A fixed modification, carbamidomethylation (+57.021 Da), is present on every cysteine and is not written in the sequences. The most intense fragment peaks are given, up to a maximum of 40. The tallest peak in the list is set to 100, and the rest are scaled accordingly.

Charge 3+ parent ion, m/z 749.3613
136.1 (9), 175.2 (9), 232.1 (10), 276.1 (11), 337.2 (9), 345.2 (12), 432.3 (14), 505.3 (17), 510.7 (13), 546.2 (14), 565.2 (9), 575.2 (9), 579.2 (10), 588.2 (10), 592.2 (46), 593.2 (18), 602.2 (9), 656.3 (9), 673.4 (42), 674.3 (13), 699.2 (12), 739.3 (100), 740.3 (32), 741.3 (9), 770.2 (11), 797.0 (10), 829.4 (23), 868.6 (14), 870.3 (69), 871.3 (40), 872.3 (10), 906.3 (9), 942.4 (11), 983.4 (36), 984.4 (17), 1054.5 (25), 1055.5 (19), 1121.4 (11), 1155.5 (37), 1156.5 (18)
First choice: VGFQSTATNNATALMFSCLGR
Chance of being right: 99%
Calculated mass: 2245.0620 Da
Mass error: +0.0 ppm
Intensity explained: 74%
Observed mass: 2245.062 Da
Fragment matches:
175.2 → y1
232.1 → y2
276.1 → a3
345.2 → y3
432.3 → b4
505.3 → y4
510.7 → b10(2+)
546.2 → b11(2+)
575.2 → y5-17
592.2 → y5
593.2 → y5 iso1
602.2 → b6-18
673.4 → b7-18
739.3 → y6
740.3 → y6 iso1
870.3 → y7
906.3 → b9
942.4 → b18-18(2+)
983.4 → y8
984.4 → y8 iso1
1054.5 → y9
1055.5 → y9 iso1
1155.5 → y10
1156.5 → y10 iso1

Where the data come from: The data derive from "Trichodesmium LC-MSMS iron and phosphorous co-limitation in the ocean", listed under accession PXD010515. The sample analysed here came from Trichodesmium erythraeum IMS101. Trichodesmium erythraeum IMS101 was grown under replete, iron-limited, phosphorus-limited and Fe/P co-limited conditions. Cell lines had been selected under 380 or 750 ppm CO2 for about 7 years. The study compares label-free proteomes across nutrient and CO2 treatments with three biological replicates each. Peptides were generated by digestion with trypsin. Recorded on Orbitrap Fusion. Fragment tolerance: 0.5 m/z.